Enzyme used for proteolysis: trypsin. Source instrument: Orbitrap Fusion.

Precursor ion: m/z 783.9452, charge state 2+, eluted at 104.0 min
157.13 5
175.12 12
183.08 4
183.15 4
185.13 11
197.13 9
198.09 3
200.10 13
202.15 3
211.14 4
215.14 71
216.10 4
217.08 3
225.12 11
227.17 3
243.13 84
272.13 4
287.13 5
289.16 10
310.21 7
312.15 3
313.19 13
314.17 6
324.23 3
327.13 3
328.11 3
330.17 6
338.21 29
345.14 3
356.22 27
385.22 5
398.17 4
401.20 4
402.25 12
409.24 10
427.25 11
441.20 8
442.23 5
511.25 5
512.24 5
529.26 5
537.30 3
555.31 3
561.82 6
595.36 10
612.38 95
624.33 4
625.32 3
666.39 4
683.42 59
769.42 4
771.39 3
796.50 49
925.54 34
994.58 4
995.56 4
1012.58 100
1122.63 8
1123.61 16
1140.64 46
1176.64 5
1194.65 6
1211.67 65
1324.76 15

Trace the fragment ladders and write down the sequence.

The neutral mass of the precursor (m/z 783.9452, 2+) is 1565.876 Da.

In the y series, reading runs from the C-terminus and begins at water plus a proton (19.018):
y1 175.12: +156.10 = R
y2 289.16: +114.04 = N
y3 402.25: +113.09 = L/I
y5 612.38: +210.13 = a gap that fits L/I + P (order open)
y6 683.42: +71.04 = A
y7 796.50: +113.08 = L/I
y8 925.54: +129.04 = E
y9 1012.58: +87.04 = S
y10 1140.64: +128.06 = Q
y11 1211.67: +71.03 = A
y12 1324.76: +113.09 = L/I
Final y -> MH+: 242.12 = a gap that fits E + L/I, or K + N (order open)

b ladder (N-terminus first), start = proton (1.007):
b2 243.13: +242.12 = a gap that fits E + L/I, or K + N (order open)
b3 356.22: +113.09 = L/I
b4 427.25: +71.03 = A
b5 555.31: +128.06 = Q
b7 771.39: +216.08 = a gap that fits D + T, or E + S (order open)

Together the steps give [242.12 Da]LAQSELA[210.13 Da]LNR, with each open stretch written as its mass. Each L may be isoleucine.

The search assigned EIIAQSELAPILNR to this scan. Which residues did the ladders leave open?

Gap 242.12 -> EI (242.127)
Gap 210.13 -> PI (210.137)
The whole peptide comes to 1565.878 Da, against 1565.876 measured.

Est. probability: 99%
Assignments: y9 (1012.58), y5 (612.38), b2 (243.13), a2 (215.14), y11 (1211.67), y6 (683.42), y7 (796.50), y10 (1140.64), y8 (925.54), b3-H2O (338.21), b3 (356.22), y10-NH3 (1123.61), y12 (1324.76), int(IAQ) (313.19), int(AQ) (200.10), y1 (175.12), y3 (402.25), int(IA) (185.13), b4 (427.25), b2-H2O (225.12), y5-NH3 (595.36), y2 (289.16), b4-H2O (409.24), y10-H2O (1122.63), int(SEL) (330.17), y10-H2O++ (561.82), y11-NH3 (1194.65), int(AQS) (287.13), int(IA-CO) (157.13), y3-NH3 (385.22), y2-NH3 (272.13), int(PI) (211.14), b6-H2O (624.33), y9-H2O (994.58), int(PI-CO) (183.15), y6-NH3 (666.39), int(SELA) (401.20), int(QS) (216.10), b5 (555.31), int(SE) (217.08), b6-NH3 (625.32), int(PIL) (324.23), int(QSE-H2O) (327.13), int(SEL-H2O) (312.15), int(II) (227.17), b7 (771.39), b5-H2O (537.30), int(QSE) (345.14), int(QS-H2O) (198.09)